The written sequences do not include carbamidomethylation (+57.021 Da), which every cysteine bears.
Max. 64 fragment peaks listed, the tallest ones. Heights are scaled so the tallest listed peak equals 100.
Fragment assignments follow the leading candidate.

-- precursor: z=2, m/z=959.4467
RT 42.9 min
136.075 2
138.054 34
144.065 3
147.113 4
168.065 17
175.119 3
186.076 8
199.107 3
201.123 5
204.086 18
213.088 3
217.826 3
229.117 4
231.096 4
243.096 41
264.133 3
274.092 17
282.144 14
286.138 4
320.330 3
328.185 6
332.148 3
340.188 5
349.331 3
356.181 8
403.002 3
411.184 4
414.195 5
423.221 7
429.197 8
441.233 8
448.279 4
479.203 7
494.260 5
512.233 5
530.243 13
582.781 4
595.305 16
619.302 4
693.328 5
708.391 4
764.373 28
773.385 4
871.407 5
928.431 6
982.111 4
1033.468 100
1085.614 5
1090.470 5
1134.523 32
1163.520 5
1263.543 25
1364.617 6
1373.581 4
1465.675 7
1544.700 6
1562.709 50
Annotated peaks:
| m/z | ion |
|---|---|
| 175.119 | y1 +R |
| 479.203 | y4 +CSG |
| 693.328 | y6 +TL |
| 764.373 | y7 +A |
| 1033.468 | y10 +PGD |
| 1134.523 | y11 +T |
| 1263.543 | y12 +E |
| 1364.617 | y13 +T |
| 1465.675 | y14 +T |
| 1562.709 | y15 +P |
| 243.096 | b2 +[Acetyl]-AE |
| 356.181 | b3 +L |
| 1544.700 | y15-H2O |
| 328.185 | a3 |
| 199.107 | internal PT |
| 213.088 | internal TE-H2O |
| 231.096 | internal TE |
| 332.148 | internal TTE |
| 340.188 | internal ELP |
| 429.197 | internal PTTE |
| 441.233 | internal ELPT |
| 530.243 | internal PTTET |
Proposed peptide: [Acetyl]-AELPTTETPGDATLCSGR [firm, 99%]
PTMs: acetylation on the N-terminus
Molecular formula: C78H128N22O32S
Mass error: +0.1 ppm
Backbone bonds with an ion: 11 of 17
Organism: Homo sapiens
Residues whose order the peaks leave open: A1-E2, P9-D11, T13-L14, C15-G17

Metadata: Sample origin: Homo sapiens. Urine samples processed on a 96-well MStern blot plate were analysed by proteomics to discover urinary biomarkers of ovarian cyst. Conditions of this sample: material: urine; method: MStern blot, Q Exactive, 75 min gradient, DDA. Enzymatic digestion was performed using trypsin. Fragmentation type: HCD.